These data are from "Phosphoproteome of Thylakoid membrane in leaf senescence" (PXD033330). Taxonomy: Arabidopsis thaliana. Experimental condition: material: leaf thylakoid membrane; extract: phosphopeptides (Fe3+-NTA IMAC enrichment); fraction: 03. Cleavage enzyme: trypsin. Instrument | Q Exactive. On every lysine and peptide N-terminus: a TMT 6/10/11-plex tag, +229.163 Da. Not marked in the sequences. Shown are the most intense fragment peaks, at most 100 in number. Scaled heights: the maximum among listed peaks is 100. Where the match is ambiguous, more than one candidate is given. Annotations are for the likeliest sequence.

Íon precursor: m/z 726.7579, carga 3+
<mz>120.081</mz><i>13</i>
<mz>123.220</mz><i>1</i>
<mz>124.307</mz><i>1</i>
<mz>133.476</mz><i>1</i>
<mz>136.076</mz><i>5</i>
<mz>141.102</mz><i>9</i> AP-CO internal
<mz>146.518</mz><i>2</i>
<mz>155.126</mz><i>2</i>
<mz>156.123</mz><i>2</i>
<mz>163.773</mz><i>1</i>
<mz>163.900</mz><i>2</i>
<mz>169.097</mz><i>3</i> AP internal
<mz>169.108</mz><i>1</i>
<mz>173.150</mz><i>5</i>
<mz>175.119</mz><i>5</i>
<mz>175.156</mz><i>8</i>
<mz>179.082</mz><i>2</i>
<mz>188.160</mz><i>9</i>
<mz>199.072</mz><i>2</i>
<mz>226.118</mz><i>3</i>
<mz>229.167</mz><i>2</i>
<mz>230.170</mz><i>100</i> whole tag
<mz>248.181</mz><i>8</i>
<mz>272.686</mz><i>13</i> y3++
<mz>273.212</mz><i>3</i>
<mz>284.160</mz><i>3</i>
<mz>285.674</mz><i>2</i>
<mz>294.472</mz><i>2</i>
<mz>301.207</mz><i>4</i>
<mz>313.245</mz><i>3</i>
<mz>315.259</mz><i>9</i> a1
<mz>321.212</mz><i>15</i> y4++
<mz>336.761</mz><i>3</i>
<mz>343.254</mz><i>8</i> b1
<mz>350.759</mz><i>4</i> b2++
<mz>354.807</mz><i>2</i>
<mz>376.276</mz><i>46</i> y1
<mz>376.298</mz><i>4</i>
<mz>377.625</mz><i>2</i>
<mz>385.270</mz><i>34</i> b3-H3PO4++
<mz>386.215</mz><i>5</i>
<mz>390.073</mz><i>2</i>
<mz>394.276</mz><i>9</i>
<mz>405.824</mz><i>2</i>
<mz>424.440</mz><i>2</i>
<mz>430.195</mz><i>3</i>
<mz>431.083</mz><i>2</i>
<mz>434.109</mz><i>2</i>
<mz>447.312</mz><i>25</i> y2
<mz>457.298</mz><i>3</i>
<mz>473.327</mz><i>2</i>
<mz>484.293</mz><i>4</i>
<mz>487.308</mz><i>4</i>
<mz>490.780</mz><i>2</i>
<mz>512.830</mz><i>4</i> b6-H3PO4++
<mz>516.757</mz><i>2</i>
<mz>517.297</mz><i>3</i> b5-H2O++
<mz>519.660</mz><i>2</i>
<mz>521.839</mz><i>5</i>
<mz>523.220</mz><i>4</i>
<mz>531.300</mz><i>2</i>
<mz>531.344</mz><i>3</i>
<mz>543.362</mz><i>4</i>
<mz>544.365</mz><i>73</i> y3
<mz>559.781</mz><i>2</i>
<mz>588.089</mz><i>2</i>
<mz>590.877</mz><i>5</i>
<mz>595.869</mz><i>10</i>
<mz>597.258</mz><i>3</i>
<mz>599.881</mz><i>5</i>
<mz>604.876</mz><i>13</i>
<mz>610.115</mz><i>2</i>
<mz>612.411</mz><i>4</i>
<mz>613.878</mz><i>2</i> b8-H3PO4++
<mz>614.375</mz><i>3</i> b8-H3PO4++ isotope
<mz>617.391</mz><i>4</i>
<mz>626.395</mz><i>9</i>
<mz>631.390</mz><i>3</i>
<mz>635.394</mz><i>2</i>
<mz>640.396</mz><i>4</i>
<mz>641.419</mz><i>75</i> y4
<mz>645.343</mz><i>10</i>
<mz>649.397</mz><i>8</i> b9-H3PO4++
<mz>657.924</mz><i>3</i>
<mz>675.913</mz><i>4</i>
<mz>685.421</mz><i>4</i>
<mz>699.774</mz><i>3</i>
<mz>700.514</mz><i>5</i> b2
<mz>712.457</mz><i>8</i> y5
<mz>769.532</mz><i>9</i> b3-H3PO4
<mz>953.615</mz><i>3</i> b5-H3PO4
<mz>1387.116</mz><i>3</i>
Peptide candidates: {"IKS(ph)PSATTAAAPPAK": 0.70, "IKSPSAT(ph)TAAAPPAK": 0.10, "IKSPS(ph)ATTAAAPPAK": 0.10, "IKSPSATT(ph)AAAPPAK": 0.10}